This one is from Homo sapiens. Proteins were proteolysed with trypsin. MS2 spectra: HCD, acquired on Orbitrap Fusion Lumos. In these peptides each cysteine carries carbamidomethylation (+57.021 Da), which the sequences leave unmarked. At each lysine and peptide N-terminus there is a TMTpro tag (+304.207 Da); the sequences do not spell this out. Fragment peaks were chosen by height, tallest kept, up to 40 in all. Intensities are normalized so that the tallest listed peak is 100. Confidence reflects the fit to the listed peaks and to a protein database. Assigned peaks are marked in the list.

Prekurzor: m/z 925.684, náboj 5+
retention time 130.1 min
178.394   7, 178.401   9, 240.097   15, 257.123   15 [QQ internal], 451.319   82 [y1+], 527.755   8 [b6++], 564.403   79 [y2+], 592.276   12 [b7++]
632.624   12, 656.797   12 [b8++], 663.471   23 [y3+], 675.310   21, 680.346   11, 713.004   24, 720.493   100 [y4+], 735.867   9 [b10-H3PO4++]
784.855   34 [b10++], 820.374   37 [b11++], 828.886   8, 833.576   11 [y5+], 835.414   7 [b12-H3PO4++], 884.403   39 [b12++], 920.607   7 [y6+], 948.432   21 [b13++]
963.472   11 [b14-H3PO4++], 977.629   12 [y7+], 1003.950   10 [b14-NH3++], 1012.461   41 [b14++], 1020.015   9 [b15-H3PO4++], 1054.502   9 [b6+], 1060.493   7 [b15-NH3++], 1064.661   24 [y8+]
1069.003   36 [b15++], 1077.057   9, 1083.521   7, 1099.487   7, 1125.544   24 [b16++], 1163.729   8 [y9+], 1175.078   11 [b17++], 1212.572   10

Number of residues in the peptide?
Residue count: 35.

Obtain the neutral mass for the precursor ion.
By the relation M = (m/z − 1.00728) × 5, M is 4623.384 Da.

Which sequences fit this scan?
ANS[+79.9663]HFIEEQQAQQQLIVEQQDEQLELVSGSIGVLK [near certain]

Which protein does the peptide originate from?
Syntaxin-6 (STX6, O43752), residues 150 to 184.

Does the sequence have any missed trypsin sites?
There are none.